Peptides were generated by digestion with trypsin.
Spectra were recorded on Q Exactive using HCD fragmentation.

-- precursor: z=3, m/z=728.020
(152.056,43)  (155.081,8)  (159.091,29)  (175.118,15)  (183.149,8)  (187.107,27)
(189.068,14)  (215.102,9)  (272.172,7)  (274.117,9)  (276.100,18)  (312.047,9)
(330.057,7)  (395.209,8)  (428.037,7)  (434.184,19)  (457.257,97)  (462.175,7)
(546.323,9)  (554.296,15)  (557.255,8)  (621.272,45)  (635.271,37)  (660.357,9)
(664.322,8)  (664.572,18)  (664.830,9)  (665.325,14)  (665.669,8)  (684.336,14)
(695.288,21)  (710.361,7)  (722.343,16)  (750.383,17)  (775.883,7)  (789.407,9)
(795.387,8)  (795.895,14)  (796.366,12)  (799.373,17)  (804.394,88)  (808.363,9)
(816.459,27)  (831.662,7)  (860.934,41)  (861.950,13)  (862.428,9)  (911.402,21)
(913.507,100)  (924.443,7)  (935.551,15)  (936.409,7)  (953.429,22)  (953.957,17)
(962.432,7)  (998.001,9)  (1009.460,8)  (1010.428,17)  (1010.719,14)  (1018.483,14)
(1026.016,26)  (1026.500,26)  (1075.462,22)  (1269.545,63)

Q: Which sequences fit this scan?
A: MGSWLGGDRDGHPGVNGQTLK (confidence 0.99)

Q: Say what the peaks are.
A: internal PG 155.081; immonium W 159.091; b2 189.068; internal SW 274.117; b3 276.100; a4 434.184; y9^2 457.257; b4 462.175; y5 546.323; y11^2 554.296; b5-H2O 557.255; b12^2 635.271; y6 660.357; y19^3 665.325; y20^3 684.336; prec-NH3^3 722.343; y15^2 775.883; y16-H2O^2 795.387; y16-H2O^2+i 795.895; y16^2 804.394; y8 816.459; y17^2 860.934; b18^2 911.402; y9 913.507; b20-H2O^2 1009.460; b10 1075.462; b12 1269.545